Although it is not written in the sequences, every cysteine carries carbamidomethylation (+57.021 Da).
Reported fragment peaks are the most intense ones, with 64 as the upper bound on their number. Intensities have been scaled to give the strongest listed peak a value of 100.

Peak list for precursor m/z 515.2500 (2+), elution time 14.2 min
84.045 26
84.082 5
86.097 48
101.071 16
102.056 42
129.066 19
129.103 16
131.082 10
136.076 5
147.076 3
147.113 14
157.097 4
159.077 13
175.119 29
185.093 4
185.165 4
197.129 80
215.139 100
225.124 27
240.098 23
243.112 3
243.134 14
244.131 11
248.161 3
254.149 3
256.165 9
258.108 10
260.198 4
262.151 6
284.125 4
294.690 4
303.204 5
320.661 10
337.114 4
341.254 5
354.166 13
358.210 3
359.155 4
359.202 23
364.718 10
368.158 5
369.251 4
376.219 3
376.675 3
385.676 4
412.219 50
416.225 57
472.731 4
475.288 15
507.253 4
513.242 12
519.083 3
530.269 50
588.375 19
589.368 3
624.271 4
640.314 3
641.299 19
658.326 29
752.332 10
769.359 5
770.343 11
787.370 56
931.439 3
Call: EIEQNGPSR
Match confidence: 0.99
PTMs: none | Formula: C41H68N14O17 | Monoisotopic mass: 1028.4887 Da | Share of listed intensity explained: 63% | Protein: Transmembrane and coiled-coil domains protein 2 (TMCC2, O75069) | Location: 363-371 | Taxon: Homo sapiens | Residues the ladder does not order: E1-I2
Assigned peaks: {"215.139": "a2", "416.225": "y4", "787.370": "y7", "530.269": "y5", "86.097": "immonium L/I", "102.056": "a1", "175.119": "y1", "658.326": "y6", "225.124": "b2-H2O", "84.045": "immonium E-H2O", "359.202": "y3", "240.098": "int. EQ-H2O", "641.299": "y6-NH3", "101.071": "immonium Q", "243.134": "b2", "354.166": "b3-H2O", "513.242": "y5-NH3", "770.343": "y7-NH3", "320.661": "y6-H2O++", "258.108": "int. EQ", "262.151": "y2", "769.359": "y7-H2O", "185.093": "int. PS", "157.097": "int. PS-CO", "385.676": "y7-NH3++", "640.314": "y6-H2O"}

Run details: The sample is from Homo sapiens. Conditions of this sample: material: erythroid cells differentiated from umbilical cord blood; fraction: SCX fraction 1; method: label-free, Q Exactive. The digest was prepared with trypsin. For these spectra the fragmentation method was HCD.